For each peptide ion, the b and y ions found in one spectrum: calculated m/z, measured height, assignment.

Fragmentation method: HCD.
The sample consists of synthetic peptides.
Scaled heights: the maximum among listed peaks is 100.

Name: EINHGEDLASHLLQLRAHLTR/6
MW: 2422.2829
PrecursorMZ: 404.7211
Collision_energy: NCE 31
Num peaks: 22
175.1190 15 y1
195.1290 5 y3²⁺
243.1339 2 b2
276.1666 26 y2
369.8964 5 y9³⁺
377.2275 5 y6²⁺
389.2507 15 y3
407.5911 3 y10³⁺
433.7696 14 y7²⁺
453.2773 78 y11³⁺
482.2880 59 y12³⁺
497.7989 44 y8²⁺
505.9671 62 y13³⁺
526.3096 5 y4
543.6617 8 y14³⁺
554.3409 87 y9²⁺
582.0041 6 y15³⁺
597.3467 5 y5
610.8829 100 y10²⁺
679.4124 15 y11²⁺
722.9284 16 y12²⁺
758.4470 9 y13²⁺

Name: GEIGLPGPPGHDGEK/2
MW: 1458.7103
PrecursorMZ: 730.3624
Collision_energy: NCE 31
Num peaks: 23
147.1128 3 y1
187.0713 13 b2
300.1554 10 b3
333.1768 4 y3
357.1768 41 b4
370.1721 1 y7²⁺
418.6985 16 y8²⁺
447.2092 3 y9²⁺
448.2038 2 y4
470.2609 7 b5
495.7356 32 y10²⁺
552.2776 2 y11²⁺
585.2627 3 y5
637.3304 1 y13²⁺
642.2842 3 y6
739.3369 12 y7
836.3897 33 y8
893.4112 15 y9
990.4639 100 y10
1103.5480 1 y11
1127.5480 1 b12
1160.5695 5 y12
1273.6536 1 y13

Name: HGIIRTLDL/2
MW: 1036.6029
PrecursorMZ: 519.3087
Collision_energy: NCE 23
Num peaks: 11
132.1019 4 y1
195.0876 33 b2
247.1288 4 y2
308.1717 18 b3
396.2480 14 b7²⁺
421.2558 3 b4
453.7614 70 b8²⁺
617.3617 6 y5
730.4457 32 y6
843.5298 34 y7
900.5513 100 y8

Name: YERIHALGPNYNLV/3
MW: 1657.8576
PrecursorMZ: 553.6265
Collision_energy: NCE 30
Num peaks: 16
118.0863 25 y1
231.1703 15 y2
350.1823 4 b5²⁺
385.7008 9 b6²⁺
442.2429 8 b7²⁺
449.2143 3 b3
470.7536 25 b8²⁺
519.2800 2 b9²⁺
562.2984 17 b4
576.3015 100 b10²⁺
657.8331 52 b11²⁺
699.3573 14 b5
714.8546 89 b12²⁺
771.3966 17 b13²⁺
883.4785 23 b7
940.4999 11 b8

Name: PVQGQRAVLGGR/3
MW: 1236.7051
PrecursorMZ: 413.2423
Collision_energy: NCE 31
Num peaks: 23
175.1190 3 y1
197.1284 7 b2
201.6266 1 y4²⁺
232.1404 1 y2
289.1619 4 y3
325.1870 1 b3
333.6877 1 b6²⁺
364.7299 1 y7²⁺
369.2063 1 b7²⁺
382.2085 1 b4
402.2459 6 y4
418.7405 1 b8²⁺
428.7592 1 y8²⁺
457.2700 23 y9²⁺
501.3144 3 y5
510.2671 1 b5
521.2993 100 y10²⁺
532.3040 1 b11²⁺
570.8334 68 y11²⁺
572.3515 5 y6
666.3682 1 b6
737.4053 1 b7
836.4737 1 b8

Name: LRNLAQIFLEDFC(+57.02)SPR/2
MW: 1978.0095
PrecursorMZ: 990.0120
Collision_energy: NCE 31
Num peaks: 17
175.1190 5 y1
270.1924 5 b2
272.1717 10 y2
666.3028 100 y5
696.4152 5 b6
781.3298 15 y6
809.4992 4 b7
854.4298 4 b14²⁺
855.4194 5 y14²⁺
910.3723 3 y7
956.5676 3 b8
1023.4564 5 y8
1170.5248 16 y9
1198.6942 9 b10
1283.6089 11 y10
1313.7212 63 b11
1411.6675 9 y11

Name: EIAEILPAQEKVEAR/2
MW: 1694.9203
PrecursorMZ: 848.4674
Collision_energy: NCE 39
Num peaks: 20
175.1190 12 y1
243.1339 32 b2
246.1561 23 y2
314.1711 35 b3
375.1987 5 y3
443.2137 30 b4
465.7538 3 y8²⁺
474.2671 5 y4
514.2802 10 y9²⁺
556.2977 4 b5
570.8222 1 y10²⁺
602.3621 16 y5
731.4046 8 y6
859.4632 7 y7
930.5003 9 y8
1027.5531 100 y9
1140.6372 28 y10
1253.7212 11 y11
1382.7638 5 y12
1453.8009 9 y13

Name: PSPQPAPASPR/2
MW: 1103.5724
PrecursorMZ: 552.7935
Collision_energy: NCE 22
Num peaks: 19
175.1190 1 y1
185.0921 3 b2
272.1717 1 y2
282.1448 1 b3
348.1954 1 y7²⁺
359.2037 1 y3
410.2034 9 b4
412.2247 1 y8²⁺
460.7511 100 y9²⁺
504.2671 7 y10²⁺
507.2562 1 b5
527.2936 3 y5
578.2933 1 b6
598.3307 1 y6
695.3835 18 y7
823.4421 1 y8
833.4152 1 b9
920.4948 2 y9
1007.5269 1 y10

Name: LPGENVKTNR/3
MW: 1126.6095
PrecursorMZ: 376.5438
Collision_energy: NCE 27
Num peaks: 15
175.1190 4 y1
211.1441 1 b2
259.6559 1 y4²⁺
289.1619 1 y2
309.1901 1 y5²⁺
366.2116 4 y6²⁺
390.2096 12 y3
430.7329 4 y7²⁺
459.2436 42 y8²⁺
507.7700 100 y9²⁺
518.3045 12 y4
617.3729 3 y5
731.4158 5 y6
860.4584 2 y7
917.4799 6 y8

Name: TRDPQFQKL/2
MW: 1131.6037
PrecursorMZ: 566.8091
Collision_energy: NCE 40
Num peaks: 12
132.1019 5 y1
258.1561 11 b2
260.1969 30 y2
299.6508 11 b5²⁺
373.1830 91 b3
373.1850 91 b6²⁺
470.2358 14 b4
501.2618 4 b8²⁺
598.2944 100 b5
745.3628 51 b6
760.4352 5 y6
873.4213 39 b7

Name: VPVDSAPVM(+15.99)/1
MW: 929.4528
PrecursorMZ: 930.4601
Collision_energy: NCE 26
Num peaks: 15
166.0532 5 y1
197.1284 6 b2
265.1216 2 y2
296.1969 1 b3
362.1744 100 y3
411.2238 5 b4
433.2115 14 y4
498.2558 5 b5
520.2436 4 y5
569.2930 48 b6
635.2705 4 y6
666.3457 5 b7
734.3389 1 y7
765.4141 17 b8
831.3917 6 y8

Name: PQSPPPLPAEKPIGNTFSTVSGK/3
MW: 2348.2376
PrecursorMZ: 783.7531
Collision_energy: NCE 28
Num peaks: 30
147.1128 4 y1
204.1343 5 y2
226.1186 91 b2
291.1663 12 y3
313.1506 79 b3
390.2347 2 y4
410.2034 4 b4
491.2824 2 y5
507.2562 3 b5
571.8138 2 b11²⁺
578.3144 5 y6
604.3195 14 y12²⁺
668.3670 7 y13²⁺
717.3930 19 b7
725.3828 4 y7
732.8883 3 y14²⁺
816.9332 25 y16²⁺
826.4305 5 y8
885.4828 4 b9
922.0016 20 y18²⁺
940.4734 3 y9
970.5280 53 y19²⁺
997.4949 15 y10
1014.5255 8 b10
1019.0544 100 y20²⁺
1062.5704 89 y21²⁺
1110.5790 3 y11
1142.6205 4 b11
1207.6317 38 y12
1632.8591 5 y16